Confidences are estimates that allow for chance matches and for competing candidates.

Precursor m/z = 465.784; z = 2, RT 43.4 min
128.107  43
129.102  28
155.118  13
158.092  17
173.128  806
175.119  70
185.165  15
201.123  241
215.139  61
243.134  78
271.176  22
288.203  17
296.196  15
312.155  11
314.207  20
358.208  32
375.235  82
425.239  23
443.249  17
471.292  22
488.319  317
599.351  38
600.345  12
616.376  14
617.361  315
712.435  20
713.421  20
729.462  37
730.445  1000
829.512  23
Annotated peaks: 175.119 is y1+ +R, 288.203 is y2+ +L, 375.235 is y3+ +S, 488.319 is y4+ +L, 617.361 is y5+ +Q(deam), 730.445 is y6+ +L, 829.512 is y7+ +V, 201.123 is b2+ +TV, 314.207 is b3+ +L, 443.249 is b4+ +Q(deam), 158.092 is y1-NH3+, 271.176 is y2-NH3+, 358.208 is y3-NH3+, 471.292 is y4-NH3+, 599.351 is y5-H2O+, 712.435 is y6-H2O+, 713.421 is y6-NH3+, 296.196 is b3-H2O+, 425.239 is b4-H2O+, 173.128 is a2+, 215.139 is internal-LQ(deam)-CO, 243.134 is internal-LQ(deam)
Peptide candidates:
- TVLQ(deam)LSLR [high, 99%]
Modified residues: deamidation on Q4 | Chemical formula: C41H75N11O13 | Theoretical neutral mass: 929.5546 Da | Matched intensity: 95% | Cleavages seen: 7 of 7 | Observed mass: 929.553 Da

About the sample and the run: Organism: Homo sapiens. Protein digestion was performed with trypsin. The data were collected using HCD fragmentation.